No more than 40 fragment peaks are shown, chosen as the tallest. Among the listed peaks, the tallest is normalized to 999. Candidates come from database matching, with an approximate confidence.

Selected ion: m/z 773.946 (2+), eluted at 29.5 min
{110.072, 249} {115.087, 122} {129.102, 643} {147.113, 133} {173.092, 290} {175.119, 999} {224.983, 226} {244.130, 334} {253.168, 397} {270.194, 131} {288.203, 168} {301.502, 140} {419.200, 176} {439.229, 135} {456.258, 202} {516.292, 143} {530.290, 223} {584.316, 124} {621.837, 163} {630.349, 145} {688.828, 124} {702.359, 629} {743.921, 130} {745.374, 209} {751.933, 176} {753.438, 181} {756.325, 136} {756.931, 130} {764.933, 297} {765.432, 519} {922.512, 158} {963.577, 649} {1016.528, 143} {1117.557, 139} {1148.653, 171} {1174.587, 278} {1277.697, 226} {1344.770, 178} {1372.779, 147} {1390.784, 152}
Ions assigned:
m/z 110.072: immonium H
m/z 175.119: y1
m/z 253.168: b2-NH3
m/z 270.194: b2
m/z 288.203: y2
m/z 439.229: b4-NH3
m/z 456.258: b4
m/z 530.290: b10++
m/z 584.316: b5
m/z 621.837: b12-NH3++
m/z 630.349: b12++
m/z 753.438: y7
m/z 764.933: precursor-H2O++
m/z 765.432: precursor-NH3++
m/z 922.512: b9
m/z 963.577: y9
m/z 1148.653: y11
m/z 1277.697: y12
m/z 1344.770: a13
m/z 1372.779: b13
Putative peptide: LREGQPIGAHVTLR (almost certain, 99%)
Molecular formula: C67H115N23O19
Theoretical neutral mass: 1545.8740 Da
Explained intensity: 55%
Protein: Large ribosomal subunit protein uL5 (rplE, A0ABY6IA52)
Organism: Streptomyces peucetius
Neutral mass: 1545.877 Da
Order taken from the database: L1-R2, P6-I7, G8-A9, V11-T12

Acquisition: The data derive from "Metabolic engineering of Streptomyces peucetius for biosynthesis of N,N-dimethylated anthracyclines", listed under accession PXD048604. The sample under study is from Streptomyces peucetius subsp. caesius. The proteins underwent trypsin digestion. Instrument = Q Exactive HF; fragmentation = HCD.